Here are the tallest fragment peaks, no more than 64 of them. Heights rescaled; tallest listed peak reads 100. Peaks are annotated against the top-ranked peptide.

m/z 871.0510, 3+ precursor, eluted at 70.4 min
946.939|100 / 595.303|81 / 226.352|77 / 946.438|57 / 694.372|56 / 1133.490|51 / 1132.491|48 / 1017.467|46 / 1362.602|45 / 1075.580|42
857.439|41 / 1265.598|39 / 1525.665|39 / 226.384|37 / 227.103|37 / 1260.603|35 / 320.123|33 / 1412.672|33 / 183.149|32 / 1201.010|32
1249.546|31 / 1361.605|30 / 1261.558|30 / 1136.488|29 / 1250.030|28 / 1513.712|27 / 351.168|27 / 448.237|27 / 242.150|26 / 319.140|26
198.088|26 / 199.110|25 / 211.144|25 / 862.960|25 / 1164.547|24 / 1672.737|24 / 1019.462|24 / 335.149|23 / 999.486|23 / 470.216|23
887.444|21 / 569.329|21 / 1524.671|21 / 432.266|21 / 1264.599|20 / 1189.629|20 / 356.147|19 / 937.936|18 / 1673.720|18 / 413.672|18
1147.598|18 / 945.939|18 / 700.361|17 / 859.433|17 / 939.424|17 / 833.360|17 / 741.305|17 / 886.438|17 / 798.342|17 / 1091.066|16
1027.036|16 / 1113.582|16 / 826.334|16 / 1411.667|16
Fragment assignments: 183.15 is a2; 211.14 is b2; 335.15 is y2; 356.15 is int(PEE); 448.24 is y3; 470.22 is b8++; 595.30 is y4; 694.37 is y5; 833.36 is y19+++; 857.44 is y6; 939.42 is b8; 1017.47 is y7; 1132.49 is y8; 1133.49 is y8 M+1; 1136.49 is y17++; 1201.01 is y18++; 1249.55 is b10; 1261.56 is y9; 1362.60 is y10; 1525.67 is y11; 1672.74 is y12
What it could be: {"LPEEEFGHFYTQ[Deamidated]DC[Carbamidomethyl]YVFLC[Carbamidomethyl]R": 0.90, "LPEEEFGHFYTQDC[Carbamidomethyl]YVFLC[Carbamidomethyl]R selected as M+1": 0.10}
Elemental formula: C119H163N27O36S2
Theoretical neutral mass: 2610.1195 Da
Intensity explained: 38%
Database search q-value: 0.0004
Protein's organism: Homo sapiens
Order not fixed by the main ion series: E4-H8, C19-R20

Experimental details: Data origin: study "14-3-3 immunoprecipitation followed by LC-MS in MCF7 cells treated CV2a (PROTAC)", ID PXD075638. Source organism: Homo sapiens. Sample conditions: strain: MCF7; material: cells; extract: pan-14-3-3 immunoprecipitation. The digest was prepared with trypsin. Instrument: Orbitrap Exploris 480, HCD.